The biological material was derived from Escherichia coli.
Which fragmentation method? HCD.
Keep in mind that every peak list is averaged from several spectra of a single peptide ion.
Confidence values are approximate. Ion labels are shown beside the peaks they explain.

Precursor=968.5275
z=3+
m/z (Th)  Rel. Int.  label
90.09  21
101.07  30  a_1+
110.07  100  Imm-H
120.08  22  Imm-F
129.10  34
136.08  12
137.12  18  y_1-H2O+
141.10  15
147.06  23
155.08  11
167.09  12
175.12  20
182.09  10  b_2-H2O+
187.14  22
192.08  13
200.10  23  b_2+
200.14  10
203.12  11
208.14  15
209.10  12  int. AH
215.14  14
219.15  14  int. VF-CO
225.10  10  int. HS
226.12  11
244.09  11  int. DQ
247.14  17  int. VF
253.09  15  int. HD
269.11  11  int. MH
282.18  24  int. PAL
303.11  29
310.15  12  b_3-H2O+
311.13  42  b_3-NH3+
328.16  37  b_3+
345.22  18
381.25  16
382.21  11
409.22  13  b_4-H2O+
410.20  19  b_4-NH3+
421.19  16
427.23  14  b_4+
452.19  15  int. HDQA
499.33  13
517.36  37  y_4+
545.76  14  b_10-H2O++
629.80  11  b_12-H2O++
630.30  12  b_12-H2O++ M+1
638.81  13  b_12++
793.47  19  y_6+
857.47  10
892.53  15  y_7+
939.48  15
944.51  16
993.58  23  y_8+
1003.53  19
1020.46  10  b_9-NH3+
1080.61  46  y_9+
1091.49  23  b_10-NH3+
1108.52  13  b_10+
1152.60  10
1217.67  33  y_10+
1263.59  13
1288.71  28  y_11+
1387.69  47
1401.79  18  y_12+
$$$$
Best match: QAQVVMHDQAPALIIAHSTVFEPVR(+10)K(+8) 99%
Calculated mass: 2902.5606 Da
Share of listed intensity explained: 62%
Backbone bonds with an ion: 13 of 25
Protein: Dipeptide-binding protein (dppA, P23847)